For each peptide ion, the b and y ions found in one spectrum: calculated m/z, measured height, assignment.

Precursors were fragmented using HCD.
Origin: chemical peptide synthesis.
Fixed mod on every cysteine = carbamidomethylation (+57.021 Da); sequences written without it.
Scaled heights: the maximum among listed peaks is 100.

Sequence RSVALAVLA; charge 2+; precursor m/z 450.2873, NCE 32
[203.139, 23] "y2"
[264.169, 1] "b5(2+)"
[299.687, 6] "b6(2+)"
[414.246, 3] "b4"
[527.330, 14] "b5"
[598.367, 75] "b6"
[697.436, 100] "b7"
[810.520, 3] "b8"

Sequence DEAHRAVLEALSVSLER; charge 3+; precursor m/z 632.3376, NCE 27
[175.119, 4] "y1"
[245.077, 6] "b2"
[302.177, 1] "y5(2+)"
[304.162, 3] "y2"
[316.114, 1] "b3"
[340.659, 6] "b6(2+)"
[390.193, 17] "b7(2+)"
[402.235, 3] "y7(2+)"
[417.246, 7] "y3"
[446.735, 19] "b8(2+)"
[453.173, 2] "b4"
[504.278, 35] "y4"
[511.257, 46] "b9(2+)"
[546.775, 100] "b10(2+)"
[646.833, 17] "b12(2+)"
[680.311, 2] "b6"
[690.378, 73] "y6"
[696.367, 2] "b13(2+)"
[721.920, 3] "y13(2+)"
[739.884, 3] "b14(2+)"
[779.379, 8] "b7"
[790.449, 5] "y14(2+)"
[803.462, 22] "y7"
[825.968, 7] "y15(2+)"
[874.499, 15] "y8"
[892.464, 6] "b8"
[1003.542, 9] "y9"
[1021.506, 5] "b9"
[1092.543, 10] "b10"
[1116.626, 4] "y10"
[1205.627, 2] "b11"

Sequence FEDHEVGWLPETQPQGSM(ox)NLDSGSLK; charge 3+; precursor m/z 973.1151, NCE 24
[147.113, 2] "y1"
[260.197, 2] "y2"
[347.229, 1] "y3"
[404.250, 2] "y4"
[491.282, 7] "y5"
[557.254, 1] "b9(2+)"
[605.780, 2] "b10(2+)"
[606.309, 5] "y6"
[658.247, 5] "b5"
[670.301, 3] "b11(2+)"
[675.322, 100] "y13(2+)"
[719.393, 2] "y7"
[720.825, 4] "b12(2+)"
[739.351, 3] "y14(2+)"
[757.315, 9] "b6"
[784.854, 6] "b13(2+)"
[789.875, 3] "y15(2+)"
[814.337, 4] "b7"
[833.436, 3] "y8"
[902.923, 42] "y17(2+)"
[959.465, 11] "y18(2+)"
[980.472, 3] "y9"
[1000.416, 25] "b8"
[1067.504, 4] "y10"
[1113.500, 61] "b9"
[1124.525, 12] "y11"
[1252.584, 2] "y12"
[1339.595, 5] "b11"
[1349.637, 43] "y13"
[1440.643, 2] "b12"
[1477.695, 1] "y14"
[1568.702, 11] "b13"

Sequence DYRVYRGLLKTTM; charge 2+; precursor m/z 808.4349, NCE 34
[150.058, 1] "y1"
[251.106, 5] "y2"
[435.199, 3] "b3"
[480.249, 3] "y4"
[632.862, 5] "b10(2+)"
[669.390, 3] "y11(2+)"
[733.909, 2] "b12(2+)"
[750.921, 100] "y12(2+)"
[1082.603, 1] "y9"
[1136.621, 1] "b9"
[1181.671, 2] "y10"

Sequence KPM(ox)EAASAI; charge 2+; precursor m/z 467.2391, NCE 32
[132.102, 100] "y1"
[203.139, 29] "y2"
[226.155, 4] "b2"
[287.139, 3] "b5(2+)"
[290.171, 2] "y3"
[366.173, 3] "b7(2+)"
[373.190, 2] "b3"
[401.692, 1] "b8(2+)"
[502.233, 6] "b4"
[573.270, 16] "b5"
[644.307, 21] "b6"
[731.339, 45] "b7"
[802.376, 47] "b8"

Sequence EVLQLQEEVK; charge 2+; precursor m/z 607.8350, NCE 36
[147.113, 30] "y1"
[229.118, 76] "b2"
[246.181, 35] "y2"
[316.666, 1] "y5(2+)"
[342.202, 7] "b3"
[375.224, 17] "y3"
[470.261, 5] "b4"
[504.266, 40] "y4"
[583.345, 1] "b5"
[632.325, 39] "y5"
[745.409, 100] "y6"
[840.446, 2] "b7"
[873.468, 36] "y7"
[986.552, 41] "y8"